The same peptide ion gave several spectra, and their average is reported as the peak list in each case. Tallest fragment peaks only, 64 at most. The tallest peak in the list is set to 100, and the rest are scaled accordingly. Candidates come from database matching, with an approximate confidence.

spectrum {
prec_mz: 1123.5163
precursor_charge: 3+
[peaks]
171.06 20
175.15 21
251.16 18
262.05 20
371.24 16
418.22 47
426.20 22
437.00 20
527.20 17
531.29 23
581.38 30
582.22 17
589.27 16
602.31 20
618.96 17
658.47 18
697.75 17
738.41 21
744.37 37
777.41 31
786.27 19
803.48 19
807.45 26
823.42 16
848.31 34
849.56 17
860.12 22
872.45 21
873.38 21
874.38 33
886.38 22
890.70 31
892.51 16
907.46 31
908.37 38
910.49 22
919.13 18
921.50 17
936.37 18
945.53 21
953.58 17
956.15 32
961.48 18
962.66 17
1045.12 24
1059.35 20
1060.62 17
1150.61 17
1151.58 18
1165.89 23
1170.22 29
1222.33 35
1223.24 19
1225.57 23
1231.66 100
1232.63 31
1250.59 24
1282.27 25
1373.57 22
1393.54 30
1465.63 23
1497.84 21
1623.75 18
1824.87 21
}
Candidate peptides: {"YTN[+0.9840]GGLTVTPGIGVQWNSEN[+0.9840]QNEYYYGVSR": 0.45, "YTN[+0.9840]GGLTVTPGIGVQWNSENQN[+0.9840]EYYYGVSR": 0.40, "something else": 0.15}
Taxon: Escherichia coli
Annotated peaks under the best match: 175.15 is y1, 262.05 is y2, 418.22 is y4, 581.38 is y5, 589.27 is b6-18, 744.37 is y6, 807.45 is b8, 823.42 is b16^2+, 907.46 is y7, 908.37 is b9, 1150.61 is y9, 1393.54 is y11

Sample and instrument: Sample origin: Escherichia coli. Peptides were fragmented with HCD. Fragment masses are of low resolution, good to about 0.5 m/z.